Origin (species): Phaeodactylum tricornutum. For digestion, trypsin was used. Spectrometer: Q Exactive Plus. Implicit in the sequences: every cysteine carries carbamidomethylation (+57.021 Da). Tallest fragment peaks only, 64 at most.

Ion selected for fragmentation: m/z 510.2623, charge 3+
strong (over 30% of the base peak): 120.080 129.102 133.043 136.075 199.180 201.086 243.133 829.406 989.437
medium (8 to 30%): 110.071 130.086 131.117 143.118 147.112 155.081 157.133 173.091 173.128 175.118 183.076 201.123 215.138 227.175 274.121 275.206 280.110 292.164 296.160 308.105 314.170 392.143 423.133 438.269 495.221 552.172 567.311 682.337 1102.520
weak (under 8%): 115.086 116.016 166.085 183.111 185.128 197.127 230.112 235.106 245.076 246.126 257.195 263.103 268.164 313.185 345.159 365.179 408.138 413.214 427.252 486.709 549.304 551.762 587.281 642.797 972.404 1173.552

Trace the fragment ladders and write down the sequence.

Precursor m/z 510.2623, charge 3+, neutral mass 1527.765 Da.

y series, read from the C-terminus, starting from water plus a proton (19.018):
y1 147.112: +128.094 = K
y2 275.206: +128.094 = K
y3 438.269: +163.063 = Y
y4 567.311: +129.042 = E
y5 682.337: +115.026 = D
y6 829.406: +147.069 = F
y7 989.437: +160.031 = C(+57.02)
y8 1102.520: +113.083 = L/I
y9 1173.552: +71.032 = A
The whole peptide (MH+) lies 355.22 above the last y ion, matching a stretch that the mass alone does not identify

We read the b series from the N-terminus, starting from a proton (1.007):
b2 227.175: +226.168 = a gap consistent with L/I + L/I
b4 427.252: +200.077 = a gap consistent with A + E

Between the cleavages of b 227.175 and y 1173.552, by the precursor mass: 129.05 = E

That gives [226.168]EALCFDEYKK; these steps do not settle the rest. L stands for leucine or isoleucine, which have the same mass.

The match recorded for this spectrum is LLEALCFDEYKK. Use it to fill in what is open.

The gap of 226.168 is LL, calculated 226.168.
Total: 1527.764 Da calculated, 1527.765 Da from the precursor.

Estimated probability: 99%
Assigned peaks: 120.080 [imm F]; 129.102 [y1-H2O]; 130.086 [y1-NH3]; 133.043 [imm C(cam)]; 136.075 [imm Y]; 147.112 [y1]; 157.133 [AL-CO internal]; 173.091 [EA-CO internal]; 183.076 [EA-H2O internal]; 185.128 [AL internal]; 199.180 [a2]; 201.086 [EA internal]; 215.138 [LE-CO internal]; 227.175 [b2]; 235.106 [FD-CO internal]; 243.133 [LE internal]; 245.076 [DE internal]; 246.126 [LC-CO internal]; 257.195 [y2-H2O]; 263.103 [FD internal]; 274.121 [LC internal]; 275.206 [y2]; 280.110 [CF-CO internal]; 292.164 [YK internal]; 296.160 [LEA-H2O internal]; 308.105 [CF internal]; 314.170 [LEA internal]; 345.159 [ALC internal]; 392.143 [FDE internal]; 408.138 [DEY internal]; 423.133 [CFD internal]; 427.252 [b4]; 438.269 [y3]; 486.709 [y7-NH3^2]; 495.221 [y7^2]; 549.304 [y4-H2O]; 551.762 [y8^2]; 552.172 [CFDE internal]; 567.311 [y4]; 587.281 [y9^2]; 642.797 [y10-H2O^2]; 682.337 [y5]; 829.406 [y6]; 972.404 [y7-NH3]; 989.437 [y7]; 1102.520 [y8]; 1173.552 [y9]